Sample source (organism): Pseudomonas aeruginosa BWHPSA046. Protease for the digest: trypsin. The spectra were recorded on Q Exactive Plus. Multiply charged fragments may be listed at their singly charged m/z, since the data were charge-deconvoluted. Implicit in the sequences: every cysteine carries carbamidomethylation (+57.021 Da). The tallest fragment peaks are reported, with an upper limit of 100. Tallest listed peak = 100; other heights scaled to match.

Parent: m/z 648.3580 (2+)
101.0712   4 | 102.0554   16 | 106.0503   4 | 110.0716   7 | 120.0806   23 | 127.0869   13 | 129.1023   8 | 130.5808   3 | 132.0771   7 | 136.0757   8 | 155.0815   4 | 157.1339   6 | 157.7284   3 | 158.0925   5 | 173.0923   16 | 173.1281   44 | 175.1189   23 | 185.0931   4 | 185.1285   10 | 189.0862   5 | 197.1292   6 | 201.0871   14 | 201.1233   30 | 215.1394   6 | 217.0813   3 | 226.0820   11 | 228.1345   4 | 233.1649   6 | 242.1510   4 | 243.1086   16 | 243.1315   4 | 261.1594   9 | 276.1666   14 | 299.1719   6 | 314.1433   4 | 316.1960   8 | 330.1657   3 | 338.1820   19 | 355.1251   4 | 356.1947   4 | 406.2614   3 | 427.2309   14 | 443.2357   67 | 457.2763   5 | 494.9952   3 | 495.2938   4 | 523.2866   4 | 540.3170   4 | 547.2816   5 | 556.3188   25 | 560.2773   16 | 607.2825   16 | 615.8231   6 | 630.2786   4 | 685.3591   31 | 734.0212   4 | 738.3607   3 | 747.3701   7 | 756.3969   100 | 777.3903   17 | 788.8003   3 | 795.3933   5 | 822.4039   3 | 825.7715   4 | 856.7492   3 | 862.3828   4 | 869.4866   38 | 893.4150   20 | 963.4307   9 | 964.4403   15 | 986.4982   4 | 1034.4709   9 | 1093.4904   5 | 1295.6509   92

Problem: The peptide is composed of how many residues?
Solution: It contains 12 residues.

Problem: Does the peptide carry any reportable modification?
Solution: Nope.

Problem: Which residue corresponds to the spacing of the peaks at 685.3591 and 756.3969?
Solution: The spacing of 71.0378 matches alanine (A), whose residue mass is 71.0371.

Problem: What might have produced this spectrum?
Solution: LANQLAELPGNR
Confidence in the match: near certain, 99%

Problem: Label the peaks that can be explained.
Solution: {"756.3969": "y(7)", "443.2357": "y(4)", "869.4866": "y(8)", "685.3591": "y(6)", "556.3188": "y(5)", "175.1189": "y(1)", "102.0554": "immonium E", "427.2309": "b(4)", "185.1285": "b(2)", "299.1719": "b(3)", "157.1339": "a(2)", "158.0925": "y(1)-17", "314.1433": "int. ANQ", "101.0712": "immonium Q", "356.1947": "int. NQL", "540.3170": "b(5)", "523.2866": "b(5)-17"}